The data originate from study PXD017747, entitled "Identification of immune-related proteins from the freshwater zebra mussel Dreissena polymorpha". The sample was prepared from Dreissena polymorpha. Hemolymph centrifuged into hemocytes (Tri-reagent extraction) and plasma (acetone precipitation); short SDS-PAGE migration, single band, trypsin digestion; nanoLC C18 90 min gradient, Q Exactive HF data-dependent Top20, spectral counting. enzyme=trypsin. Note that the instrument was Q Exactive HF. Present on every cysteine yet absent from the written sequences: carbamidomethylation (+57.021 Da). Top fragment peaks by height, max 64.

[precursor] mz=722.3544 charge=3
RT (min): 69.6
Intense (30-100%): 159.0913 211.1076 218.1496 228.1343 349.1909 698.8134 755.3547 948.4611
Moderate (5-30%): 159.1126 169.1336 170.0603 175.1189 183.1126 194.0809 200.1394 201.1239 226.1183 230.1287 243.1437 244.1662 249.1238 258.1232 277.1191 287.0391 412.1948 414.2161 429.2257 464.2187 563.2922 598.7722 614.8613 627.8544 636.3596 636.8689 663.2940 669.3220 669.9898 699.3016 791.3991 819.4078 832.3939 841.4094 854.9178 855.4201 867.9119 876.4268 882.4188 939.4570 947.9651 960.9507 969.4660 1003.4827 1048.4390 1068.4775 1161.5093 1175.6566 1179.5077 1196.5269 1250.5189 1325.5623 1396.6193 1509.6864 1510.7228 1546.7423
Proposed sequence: VQWAK[Carbamyl]LAEQGERFDDMAK [fairly confident]
Theoretical neutral mass: 2164.0371 Da
Precursor mass error: +2.0 ppm
Matched intensity: 54%
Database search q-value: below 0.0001
Protein match: 14-3-3 domain-containing protein (DPMN_189858, A0A9D4IB75)
Residues: 8-25
Organism: Dreissena polymorpha
Fragment annotation: 159.0913 (immonium W), 200.1394 (a2), 201.1239 (y2-NH3), 211.1076 (b2-NH3), 218.1496 (y2), 228.1343 (b2), 230.1287 (internal WA-CO), 243.1437 (internal AK[Carbamyl]), 258.1232 (internal WA), 349.1909 (y3), 414.2161 (b3), 429.2257 (internal WAK[Carbamyl]), 464.2187 (y4), 598.7722 (y10(2+)), 663.2940 (y11(2+)), 698.8134 (y12(2+)), 755.3547 (y13(2+)), 832.3939 (y14-NH3(2+)), 867.9119 (y15-NH3(2+)), 876.4268 (y15(2+)), 882.4188 (y7), 960.9507 (y16-NH3(2+)), 969.4660 (y16(2+)), 1068.4775 (y9), 1179.5077 (y10-NH3), 1196.5269 (y10), 1396.6193 (y12), 1509.6864 (y13)